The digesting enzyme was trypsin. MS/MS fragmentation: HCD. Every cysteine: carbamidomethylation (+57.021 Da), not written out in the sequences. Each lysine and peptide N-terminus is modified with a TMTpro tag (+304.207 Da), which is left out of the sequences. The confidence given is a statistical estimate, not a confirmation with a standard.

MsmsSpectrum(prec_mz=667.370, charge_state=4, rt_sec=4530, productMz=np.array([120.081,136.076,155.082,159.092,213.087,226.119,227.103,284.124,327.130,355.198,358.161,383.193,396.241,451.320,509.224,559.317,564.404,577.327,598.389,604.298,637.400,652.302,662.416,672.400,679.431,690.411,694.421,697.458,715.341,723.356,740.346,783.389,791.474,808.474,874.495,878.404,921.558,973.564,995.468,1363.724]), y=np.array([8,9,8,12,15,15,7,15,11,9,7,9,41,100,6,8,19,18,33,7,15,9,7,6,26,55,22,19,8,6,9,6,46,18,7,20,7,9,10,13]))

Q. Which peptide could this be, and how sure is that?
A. GQSLPSVM(ox)GSVPEGVLEDIK, 0.99

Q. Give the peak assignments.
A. y1 (451.320); y2 (564.404); y3 (679.431); y4 (808.474); y5 (921.558); b3 (577.327); b4 (690.411); b6 (874.495); b7 (973.564); b11 (1363.724); b3-18 (559.317); b4-18 (672.400); a4 (662.416); internal PE (227.103); internal PEG (284.124); internal LED (358.161); internal VPEG (383.193)

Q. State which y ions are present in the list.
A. y1, y2, y3, y4 and y5.

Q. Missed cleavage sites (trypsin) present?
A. No site was missed.

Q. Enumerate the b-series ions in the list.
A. b3, b4, b6, b7 and b11.

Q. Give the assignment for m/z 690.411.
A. m/z 690.411 is labelled b4, which refers to the first 4 residues (GQSL), charge 1+.